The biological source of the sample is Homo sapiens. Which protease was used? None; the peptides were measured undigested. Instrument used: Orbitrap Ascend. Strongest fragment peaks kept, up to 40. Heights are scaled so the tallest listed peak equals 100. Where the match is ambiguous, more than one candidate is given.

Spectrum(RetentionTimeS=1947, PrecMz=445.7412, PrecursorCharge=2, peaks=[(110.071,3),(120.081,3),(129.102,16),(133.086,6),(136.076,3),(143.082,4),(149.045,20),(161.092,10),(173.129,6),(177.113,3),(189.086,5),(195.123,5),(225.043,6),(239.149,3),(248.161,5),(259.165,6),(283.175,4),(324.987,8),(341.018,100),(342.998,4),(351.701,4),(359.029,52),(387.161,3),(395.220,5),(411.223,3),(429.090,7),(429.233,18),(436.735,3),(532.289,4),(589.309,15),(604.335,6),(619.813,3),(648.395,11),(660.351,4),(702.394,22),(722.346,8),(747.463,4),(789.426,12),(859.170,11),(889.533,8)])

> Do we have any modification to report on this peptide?
No, none.

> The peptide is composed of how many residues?
It contains 8 residues.

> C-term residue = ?
It is lysine (K).

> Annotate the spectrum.
248.161 → y2 +TK
532.289 → y4 +HF
589.309 → y5 +G
702.394 → y6 +L
351.701 → y6 2+
789.426 → y7 +S
395.220 → y7 2+
189.086 → b2 +TS
129.102 → y1-H2O
161.092 → a2
436.735 → p-H2O 2+
110.071 → imm. H
120.081 → imm. F

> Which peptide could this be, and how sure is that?
TSLGHFTK
Probability correct: 0.99